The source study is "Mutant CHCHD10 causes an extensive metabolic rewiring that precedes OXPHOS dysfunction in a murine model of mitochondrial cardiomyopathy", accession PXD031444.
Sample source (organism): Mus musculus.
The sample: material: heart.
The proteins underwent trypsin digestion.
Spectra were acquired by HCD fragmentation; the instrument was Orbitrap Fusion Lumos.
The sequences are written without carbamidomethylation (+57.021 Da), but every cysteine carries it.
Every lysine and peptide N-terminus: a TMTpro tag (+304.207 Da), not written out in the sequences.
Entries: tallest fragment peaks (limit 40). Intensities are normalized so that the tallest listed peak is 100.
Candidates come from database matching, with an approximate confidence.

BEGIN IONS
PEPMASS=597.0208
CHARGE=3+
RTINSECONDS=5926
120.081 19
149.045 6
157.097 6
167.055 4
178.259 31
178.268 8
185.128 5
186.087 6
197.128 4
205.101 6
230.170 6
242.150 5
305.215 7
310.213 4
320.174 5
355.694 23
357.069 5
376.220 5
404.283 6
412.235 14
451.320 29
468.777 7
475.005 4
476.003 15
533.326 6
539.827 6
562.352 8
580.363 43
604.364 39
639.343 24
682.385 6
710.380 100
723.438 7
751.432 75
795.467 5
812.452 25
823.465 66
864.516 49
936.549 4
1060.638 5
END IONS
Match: VEAFLITMEK (prob. 99%)
Calculated monoisotopic mass: 1788.0352 Da | Explained intensity: 45% | Organism: Mus musculus | Precursor neutral mass: 1788.041 Da
Interpreted peaks:
mz,ion
120.081,immonium F
305.215,whole tag
404.283,b1
451.320,y1
533.326,b2
562.352,y2-H2O
580.363,y2
604.364,b3
723.438,a4
751.432,b4
812.452,y4
864.516,b5
1060.638,b7-H2O